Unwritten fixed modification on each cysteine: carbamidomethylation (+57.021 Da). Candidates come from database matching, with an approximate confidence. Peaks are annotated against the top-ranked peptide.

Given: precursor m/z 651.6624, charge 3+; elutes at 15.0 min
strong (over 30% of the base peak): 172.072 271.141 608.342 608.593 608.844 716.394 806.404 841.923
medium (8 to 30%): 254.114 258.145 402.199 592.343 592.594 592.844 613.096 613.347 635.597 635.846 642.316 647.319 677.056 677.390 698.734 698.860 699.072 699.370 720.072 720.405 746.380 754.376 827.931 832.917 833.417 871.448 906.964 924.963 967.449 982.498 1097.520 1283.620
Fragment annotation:
m/z 716.39: y6
m/z 982.50: y8
m/z 1097.52: y9
m/z 1283.62: y11
m/z 642.32: y11^2
m/z 698.86: y12^2
m/z 806.40: y14^2
m/z 841.92: y15^2
m/z 172.07: b2
m/z 271.14: b3
m/z 258.15: y2-NH3
m/z 699.37: y6-NH3
m/z 754.38: y13-NH3^2
m/z 832.92: y15-H2O^2
m/z 833.42: y15-NH3^2
m/z 254.11: b3-NH3
Peptide matches:
#1 NGVASQLSVDHEPSKEQK (90%)
Modifications: none | Chemical formula: C81H133N25O31 | Explained intensity: 50% | Cleavages seen: 8 of 17 | Precursor neutral mass: 1951.965 Da | Order not fixed by the main ion series: N1-G2, S5-Q6, S8-V9, H11-E12, P13-K18

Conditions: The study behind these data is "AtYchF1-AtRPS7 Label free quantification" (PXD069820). Organism of origin: Arabidopsis thaliana. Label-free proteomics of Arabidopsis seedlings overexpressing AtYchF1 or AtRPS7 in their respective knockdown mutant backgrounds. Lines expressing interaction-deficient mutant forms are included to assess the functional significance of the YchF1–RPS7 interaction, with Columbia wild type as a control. Experimental condition: material: whole seedlings; time: 11 days old. Digestion enzyme: trypsin. Instrument: Orbitrap Fusion Lumos (fragmentation by HCD).